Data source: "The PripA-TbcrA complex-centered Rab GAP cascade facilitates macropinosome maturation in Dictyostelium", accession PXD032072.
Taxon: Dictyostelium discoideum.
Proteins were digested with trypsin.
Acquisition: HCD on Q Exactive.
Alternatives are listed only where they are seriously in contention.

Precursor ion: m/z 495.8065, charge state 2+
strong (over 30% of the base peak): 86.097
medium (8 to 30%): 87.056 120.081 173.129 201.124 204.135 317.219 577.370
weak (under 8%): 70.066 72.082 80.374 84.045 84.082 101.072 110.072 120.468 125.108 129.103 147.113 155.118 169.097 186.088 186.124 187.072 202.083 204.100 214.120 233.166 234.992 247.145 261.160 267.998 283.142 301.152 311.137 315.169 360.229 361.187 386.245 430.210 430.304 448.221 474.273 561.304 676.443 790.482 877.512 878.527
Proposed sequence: LSNVFIIGK
Confidence: 0.99
Molecular formula: C47H79N11O12
Calculated monoisotopic mass: 989.5910 Da
Precursor mass error: +7.5 ppm
Share of listed intensity explained: 84%
Backbone bonds with an ion: 8 of 8
Protein's organism: Dictyostelium discoideum
Observed mass: 989.598 Da
Order not fixed by the main ion series: none
What each peak is: {"147.113": "y1+", "204.135": "y2+", "317.219": "y3+", "430.304": "y4+", "577.370": "y5+", "676.443": "y6+", "790.482": "y7+", "877.512": "y8+", "201.124": "b2+", "315.169": "b3+", "561.304": "b5+", "129.103": "y1-H2O+", "186.124": "y2-H2O+", "173.129": "a2+", "202.083": "internal SN", "214.120": "internal NV", "233.166": "internal FI-CO", "247.145": "internal VF", "261.160": "internal FI", "283.142": "internal SNV-H2O", "301.152": "internal SNV", "360.229": "internal VFI", "361.187": "internal NVF", "448.221": "internal SNVF", "474.273": "internal NVFI", "72.082": "imm. V", "84.082": "imm. K-NH3", "86.097": "imm. L/I", "87.056": "imm. N", "120.081": "imm. F"}